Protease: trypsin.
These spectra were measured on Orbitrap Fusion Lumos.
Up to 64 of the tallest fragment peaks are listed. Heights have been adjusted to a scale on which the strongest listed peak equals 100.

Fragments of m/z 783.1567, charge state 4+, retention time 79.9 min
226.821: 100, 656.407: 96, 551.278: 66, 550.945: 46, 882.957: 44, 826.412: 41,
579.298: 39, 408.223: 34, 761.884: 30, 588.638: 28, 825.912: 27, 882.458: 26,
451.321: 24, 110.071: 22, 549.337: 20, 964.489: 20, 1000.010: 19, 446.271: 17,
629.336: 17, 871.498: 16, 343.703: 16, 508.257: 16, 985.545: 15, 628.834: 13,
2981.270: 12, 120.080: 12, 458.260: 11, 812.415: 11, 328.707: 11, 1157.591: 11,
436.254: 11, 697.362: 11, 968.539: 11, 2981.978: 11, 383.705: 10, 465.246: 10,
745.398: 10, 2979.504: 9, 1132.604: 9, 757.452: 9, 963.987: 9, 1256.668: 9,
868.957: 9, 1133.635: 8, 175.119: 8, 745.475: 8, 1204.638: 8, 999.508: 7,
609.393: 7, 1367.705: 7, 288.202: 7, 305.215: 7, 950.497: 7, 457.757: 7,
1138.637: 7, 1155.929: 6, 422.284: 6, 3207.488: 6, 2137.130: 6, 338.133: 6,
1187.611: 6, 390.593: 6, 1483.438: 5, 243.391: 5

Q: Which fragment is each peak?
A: y1 at 175.119, y2 at 288.202, y4 at 446.271, y6 at 656.407, y6(2+) at 328.707, y7 at 757.452, y8 at 871.498, y9 at 985.545, y10 at 1132.604, y15(2+) at 868.957, b1 at 436.254, b2 at 549.337, b3(2+) at 343.703, b4(2+) at 408.223, b5(2+) at 457.757, b7 at 1157.591, b7(2+) at 579.298, b8 at 1256.668, b8(2+) at 628.834, b9(2+) at 697.362, b9(3+) at 465.246, b10(2+) at 761.884, b10(3+) at 508.257, b11(2+) at 825.912, b11(3+) at 550.945, b12(2+) at 882.458, b12(3+) at 588.638, b13(2+) at 963.987, b14(2+) at 999.508, imm H at 110.071, imm F at 120.080, whole tag at 305.215, b11(3+) 13C at 551.278, b8(2+) 13C at 629.336, b11(2+) 13C at 826.412, b12(2+) 13C at 882.957, b13(2+) 13C at 964.489

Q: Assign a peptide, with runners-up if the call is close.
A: [TMTpro]-MLHEVQDVHEQLYAFNNTPIGTLR, probability 0.99